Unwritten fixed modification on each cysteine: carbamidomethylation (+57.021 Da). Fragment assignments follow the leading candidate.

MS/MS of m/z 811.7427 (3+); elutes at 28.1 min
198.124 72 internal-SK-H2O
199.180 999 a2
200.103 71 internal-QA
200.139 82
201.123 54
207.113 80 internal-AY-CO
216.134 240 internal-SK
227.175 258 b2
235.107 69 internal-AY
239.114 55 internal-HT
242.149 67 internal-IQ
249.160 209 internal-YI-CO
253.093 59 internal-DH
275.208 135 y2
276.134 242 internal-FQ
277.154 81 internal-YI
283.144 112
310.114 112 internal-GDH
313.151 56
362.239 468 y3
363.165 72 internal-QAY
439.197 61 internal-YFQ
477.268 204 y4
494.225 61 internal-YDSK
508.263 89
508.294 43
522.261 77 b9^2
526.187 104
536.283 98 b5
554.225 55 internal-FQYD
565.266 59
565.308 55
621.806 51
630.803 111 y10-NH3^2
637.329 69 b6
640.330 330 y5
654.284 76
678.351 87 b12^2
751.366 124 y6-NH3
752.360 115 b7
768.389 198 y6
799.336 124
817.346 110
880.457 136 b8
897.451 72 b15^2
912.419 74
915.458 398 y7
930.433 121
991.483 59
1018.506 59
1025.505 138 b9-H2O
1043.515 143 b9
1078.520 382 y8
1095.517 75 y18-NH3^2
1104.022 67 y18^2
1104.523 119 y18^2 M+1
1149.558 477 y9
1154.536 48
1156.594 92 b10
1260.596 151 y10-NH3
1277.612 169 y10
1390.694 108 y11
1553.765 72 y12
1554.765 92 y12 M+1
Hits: {"IIGDHTDKYIQAYFQYDSKK": "99%"}
Chemical formula: C112H165N27O34 | Calculated mass: 2432.2012 Da | From protein: Pyruvate:ferredoxin oxidoreductase (nifJ, C7GD83) | Protein positions: 441-460 | Species: Roseburia intestinalis

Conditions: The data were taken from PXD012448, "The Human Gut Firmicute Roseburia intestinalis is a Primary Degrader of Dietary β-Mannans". The sample was obtained from Roseburia intestinalis L1-82. Recorded for this sample: strain: L1-82; genome: PRJNA30005; medium: YCFA with 0.5% acetylated galactoglucomannan; time: mid-exponential phase. The digestion used trypsin. Data were collected with HCD fragmentation on Q Exactive.